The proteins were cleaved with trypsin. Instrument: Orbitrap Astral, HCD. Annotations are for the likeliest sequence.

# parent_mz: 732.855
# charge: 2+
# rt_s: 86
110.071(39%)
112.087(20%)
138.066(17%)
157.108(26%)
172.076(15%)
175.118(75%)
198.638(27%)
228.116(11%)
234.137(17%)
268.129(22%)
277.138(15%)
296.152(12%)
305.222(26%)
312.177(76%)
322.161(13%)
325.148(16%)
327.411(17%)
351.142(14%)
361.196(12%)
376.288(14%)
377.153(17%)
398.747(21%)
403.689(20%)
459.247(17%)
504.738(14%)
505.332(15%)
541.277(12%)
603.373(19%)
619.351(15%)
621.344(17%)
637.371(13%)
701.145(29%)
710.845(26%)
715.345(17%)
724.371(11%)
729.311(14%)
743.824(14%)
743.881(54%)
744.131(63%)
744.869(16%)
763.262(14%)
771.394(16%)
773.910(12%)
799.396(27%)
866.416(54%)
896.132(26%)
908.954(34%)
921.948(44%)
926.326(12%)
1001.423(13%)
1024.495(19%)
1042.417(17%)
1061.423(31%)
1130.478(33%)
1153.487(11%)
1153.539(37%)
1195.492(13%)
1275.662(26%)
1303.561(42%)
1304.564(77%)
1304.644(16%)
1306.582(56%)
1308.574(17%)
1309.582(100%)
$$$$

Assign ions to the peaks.
y1 +R (175.12), y2 +H (312.18), y5 +C(cam)QE (729.31), y8 +TC(cam)A (1061.42), b2 +(tmtpro)-VT (505.33), b6 (1024.50), b7 +E (1153.54), y1-H2O (157.11), a1 (376.29), a3 (637.37), imm H (110.07), imm R-NH3 (112.09)

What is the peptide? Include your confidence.
(tmtpro)-VTC(cam)AC(cam)QEHR, probability 99%

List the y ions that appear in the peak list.
y1, y2, y5 and y8.

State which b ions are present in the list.
b2, b6 and b7.